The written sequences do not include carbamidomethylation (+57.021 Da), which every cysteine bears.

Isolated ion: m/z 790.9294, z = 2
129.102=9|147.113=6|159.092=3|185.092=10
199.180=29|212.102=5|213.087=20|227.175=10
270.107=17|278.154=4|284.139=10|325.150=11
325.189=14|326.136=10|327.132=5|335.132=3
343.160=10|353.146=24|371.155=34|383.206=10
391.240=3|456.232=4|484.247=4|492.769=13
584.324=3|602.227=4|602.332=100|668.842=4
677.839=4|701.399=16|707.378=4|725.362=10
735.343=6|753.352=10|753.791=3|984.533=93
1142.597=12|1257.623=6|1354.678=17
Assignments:
ion	m/z
y1-H2O	129.102
y1	147.113
Imm-W	159.092
internal-PD-CO	185.092
a2	199.180
internal-PN	212.102
internal-PD	213.087
b2	227.175
internal-PDG	270.107
y2	278.154
internal-PW	284.139
internal-PNL	325.189
internal-PDGT	371.155
internal-PWV	383.206
y3	391.240
y8²⁺	492.769
y5	602.332
y12-H2O²⁺	668.842
y12²⁺	677.839
y6	701.399
y8	984.533
y10	1142.597
y11	1257.623
y12	1354.678
Best match: ILPDGTPWVPNLMK
Match probability: 0.99
PTMs: none
Elemental formula: C74H117N17O19S
Error: +0.6 ppm
Explained intensity: 80%
Backbone bonds with an ion: 9 of 13
Order not shown by the fragments: G5-T6, P7-W8, P10-N11

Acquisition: Protease for the digest: trypsin. The mass spectrometer was Q Exactive.